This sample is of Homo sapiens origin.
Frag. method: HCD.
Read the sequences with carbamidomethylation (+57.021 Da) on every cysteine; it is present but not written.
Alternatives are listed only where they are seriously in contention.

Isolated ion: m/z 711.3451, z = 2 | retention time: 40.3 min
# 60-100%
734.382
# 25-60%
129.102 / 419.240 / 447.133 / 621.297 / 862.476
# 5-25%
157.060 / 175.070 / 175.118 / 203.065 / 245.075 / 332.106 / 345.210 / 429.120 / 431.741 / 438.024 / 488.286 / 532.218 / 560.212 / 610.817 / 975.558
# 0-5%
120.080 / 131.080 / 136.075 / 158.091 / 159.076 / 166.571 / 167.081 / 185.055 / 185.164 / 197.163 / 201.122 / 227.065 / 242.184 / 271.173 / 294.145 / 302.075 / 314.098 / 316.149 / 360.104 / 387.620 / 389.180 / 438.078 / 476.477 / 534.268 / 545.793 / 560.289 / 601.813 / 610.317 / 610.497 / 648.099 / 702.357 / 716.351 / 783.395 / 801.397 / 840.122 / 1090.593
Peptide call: SDEDLKLSDMLR [high]
Elemental formula: C58H100N16O23S
Calculated mass: 1420.6868 Da
Error: -7.8 ppm
Share of listed intensity explained: 80%
From protein: Sorting nexin-32 (SNX32, Q86XE0)
Species: Homo sapiens
Neutral mass: 1420.676 Da
Fragment annotation: 158.091 -> y1-NH3; 175.070 -> a2; 175.118 -> y1; 185.055 -> b2-H2O; 201.122 -> internal-LS; 203.065 -> b2; 227.065 -> internal-DE-H2O; 242.184 -> internal-LK; 245.075 -> internal-DE; 271.173 -> y2-NH3; 314.098 -> b3-H2O; 316.149 -> internal-LSD; 332.106 -> b3; 360.104 -> internal-DED; 419.240 -> y3; 429.120 -> b4-H2O; 431.741 -> y7++; 447.133 -> b4; 488.286 -> y8++; 532.218 -> a5; 534.268 -> y4; 545.793 -> y9++; 560.212 -> b5; 610.317 -> y10++; 621.297 -> y5; 734.382 -> y6; 801.397 -> b7; 862.476 -> y7; 975.558 -> y8; 1090.593 -> y9